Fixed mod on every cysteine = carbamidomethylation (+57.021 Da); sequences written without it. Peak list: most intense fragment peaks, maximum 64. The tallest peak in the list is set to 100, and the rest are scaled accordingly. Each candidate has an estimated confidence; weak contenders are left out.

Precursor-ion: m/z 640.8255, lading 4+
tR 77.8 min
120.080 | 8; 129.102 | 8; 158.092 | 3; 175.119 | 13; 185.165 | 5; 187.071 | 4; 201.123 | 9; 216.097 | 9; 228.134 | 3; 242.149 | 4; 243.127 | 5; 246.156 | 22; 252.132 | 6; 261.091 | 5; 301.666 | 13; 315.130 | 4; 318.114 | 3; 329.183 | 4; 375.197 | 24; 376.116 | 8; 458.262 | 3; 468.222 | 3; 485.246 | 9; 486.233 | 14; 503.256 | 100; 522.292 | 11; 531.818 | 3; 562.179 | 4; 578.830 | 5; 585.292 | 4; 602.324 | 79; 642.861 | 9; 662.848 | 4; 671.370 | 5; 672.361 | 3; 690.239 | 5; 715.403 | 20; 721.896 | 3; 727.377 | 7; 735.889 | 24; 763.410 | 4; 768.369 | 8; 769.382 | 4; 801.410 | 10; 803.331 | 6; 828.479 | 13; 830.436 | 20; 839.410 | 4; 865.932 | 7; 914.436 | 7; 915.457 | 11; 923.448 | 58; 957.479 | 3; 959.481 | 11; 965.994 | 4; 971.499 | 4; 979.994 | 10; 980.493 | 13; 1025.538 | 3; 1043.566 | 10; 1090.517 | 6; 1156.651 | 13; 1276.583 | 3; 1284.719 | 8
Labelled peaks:
- y1 +R, 175.119
- y2 +A, 246.156
- y3 +E, 375.197
- y4 +Q, 503.256
- y4++, 252.132
- y5 +V, 602.324
- y5++, 301.666
- y7 +DI, 830.436
- y8 +E, 959.481
- y9 +M, 1090.517
- y11 +GE, 1276.583
- b2++ +KK, 129.102
- b6, 715.403
- b7 +I, 828.479
- b8++ +S, 458.262
- b9 +Q, 1043.566
- b9++, 522.292
- b10 +I, 1156.651
- b10++, 578.830
- b11 +Q, 1284.719
- b11++, 642.861
- b12++ +G, 671.370
- b13++ +E, 735.889
- b14++ +M, 801.410
- b15++ +E, 865.932
- b16++ +D, 923.448
- b17++ +I, 979.994
- y1-NH3, 158.092
- y4-H2O, 485.246
- y4-NH3, 486.233
- y4-H2O++, 243.127
- y5-NH3, 585.292
- b12-NH3++, 662.848
- b13-NH3++, 727.377
- b16-H2O++, 914.436
- internal GE, 187.071
- internal IS, 201.123
- internal SQ, 216.097
- internal VQ, 228.134
- internal QI, 242.149
- internal EM, 261.091
- internal QGE, 315.130
- internal GEM, 318.114
- internal ISQ, 329.183
- internal MED, 376.116
- b17++ isotope, 980.493
Candidate: KKLETDISQIQGEMEDIVQEAR - firm, 99%
PTMs: none
Calculated mass: 2559.2850 Da
Error: -4.7 ppm
Cleavages seen: 17 of 21
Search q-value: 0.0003
Order not shown by the fragments: L3-D6

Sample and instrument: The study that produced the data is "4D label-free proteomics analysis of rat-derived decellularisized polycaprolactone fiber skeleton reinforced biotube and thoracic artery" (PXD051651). Derived from Rattus norvegicus. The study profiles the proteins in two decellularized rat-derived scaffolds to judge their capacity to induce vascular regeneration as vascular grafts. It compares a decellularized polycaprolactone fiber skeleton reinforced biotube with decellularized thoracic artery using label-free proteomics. Conditions of this sample: material: decellularized polycaprolactone fiber reinforced biotube. The proteins were cleaved with trypsin. Acquisition: HCD on Orbitrap Fusion.